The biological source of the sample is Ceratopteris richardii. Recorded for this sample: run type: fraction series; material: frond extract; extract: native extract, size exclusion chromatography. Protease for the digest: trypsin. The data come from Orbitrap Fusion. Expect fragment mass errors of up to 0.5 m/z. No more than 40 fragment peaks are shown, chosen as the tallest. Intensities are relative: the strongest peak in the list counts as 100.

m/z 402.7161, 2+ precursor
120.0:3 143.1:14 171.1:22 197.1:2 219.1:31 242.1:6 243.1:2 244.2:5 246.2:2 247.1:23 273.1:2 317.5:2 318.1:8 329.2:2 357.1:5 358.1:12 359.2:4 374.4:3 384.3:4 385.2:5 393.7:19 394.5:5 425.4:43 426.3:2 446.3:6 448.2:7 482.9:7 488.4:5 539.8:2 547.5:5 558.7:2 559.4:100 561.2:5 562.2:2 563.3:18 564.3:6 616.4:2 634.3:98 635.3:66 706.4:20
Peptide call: GLADGFPK (0.99)
Mods: none
Chemical formula: C37H57N9O11
Error: -0.1 ppm
Explained intensity: 38%
Backbone bonds with an ion: 4 of 7
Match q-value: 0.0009
Protein: Uncharacterized protein (KP509_26G063400, A0A8T2RP52)
Taxon: Ceratopteris richardii
Precursor neutral mass: 803.418 Da
Residues the ladder does not order: G1-L2, G5-F6, P7-K8
Peaks accounted for: immonium F at 120.0, a2 at 143.1, b2 at 171.1, b3 at 242.1, y2 at 244.2, y6^2+ at 318.1, b4 at 357.1, precursor-H2O^2+ at 393.7, y4 at 448.2, b6 at 561.2, b6 iso1 at 562.2, y5 at 563.3, y5 iso1 at 564.3, y6 at 634.3